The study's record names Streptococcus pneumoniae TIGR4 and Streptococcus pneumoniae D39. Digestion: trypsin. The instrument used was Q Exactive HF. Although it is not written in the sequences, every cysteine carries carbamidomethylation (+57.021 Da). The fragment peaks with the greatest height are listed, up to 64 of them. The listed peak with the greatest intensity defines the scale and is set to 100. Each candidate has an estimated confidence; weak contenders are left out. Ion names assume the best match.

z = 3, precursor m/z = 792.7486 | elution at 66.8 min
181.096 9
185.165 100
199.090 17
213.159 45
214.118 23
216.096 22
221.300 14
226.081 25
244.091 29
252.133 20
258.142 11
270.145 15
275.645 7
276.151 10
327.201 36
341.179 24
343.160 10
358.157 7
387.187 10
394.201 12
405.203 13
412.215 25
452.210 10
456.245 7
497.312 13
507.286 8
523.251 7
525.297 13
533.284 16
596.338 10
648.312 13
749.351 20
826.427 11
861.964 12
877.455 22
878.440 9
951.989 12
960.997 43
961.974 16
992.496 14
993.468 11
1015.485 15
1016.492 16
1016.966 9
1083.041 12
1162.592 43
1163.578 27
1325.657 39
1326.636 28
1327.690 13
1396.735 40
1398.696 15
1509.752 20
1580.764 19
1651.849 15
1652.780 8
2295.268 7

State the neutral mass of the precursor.
The expression (m/z − 1.00728) × 3 evaluates to 2375.224 Da.

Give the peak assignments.
y2 = 276.15 | y3 = 405.20 | y4 = 533.28 | y5 = 648.31 | y7 = 877.46 | y8 = 992.50 | y10 = 1162.59 | y11 = 1325.66 | y13 = 1509.75 | y15 = 1651.85 | y15²⁺ = 826.43 | y16²⁺ = 861.96 | y18²⁺ = 961.00 | b2 = 213.16 | b3 = 327.20 | b4 = 456.25 | y2-H2O = 258.14 | y3-H2O = 387.19 | y18-H2O²⁺ = 951.99 | a2 = 185.17 | internal VN = 214.12 | internal NE-CO = 216.10 | internal NE-H2O = 226.08 | internal NE = 244.09 | internal PTA-H2O = 252.13 | internal PTA = 270.15 | internal PTAA = 341.18 | internal VNE = 343.16 | internal PTAAA = 412.22

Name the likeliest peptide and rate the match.
IVNEPTAAALAYGLDKTDKEEK - 99%

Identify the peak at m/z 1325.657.
For m/z 1325.657, the assignment is y11: the last 11 residues (YGLDKTDKEEK), charge 1+.

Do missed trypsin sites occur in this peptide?
After K16 and K19; 2 in total.

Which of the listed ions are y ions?
y2, y3, y4, y5, y7, y8, y10, y11, y13, y15, y16 and y18.

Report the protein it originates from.
Chaperone protein DnaK (dnaK, Q04LY0, Streptococcus pneumoniae), residues 142 to 163.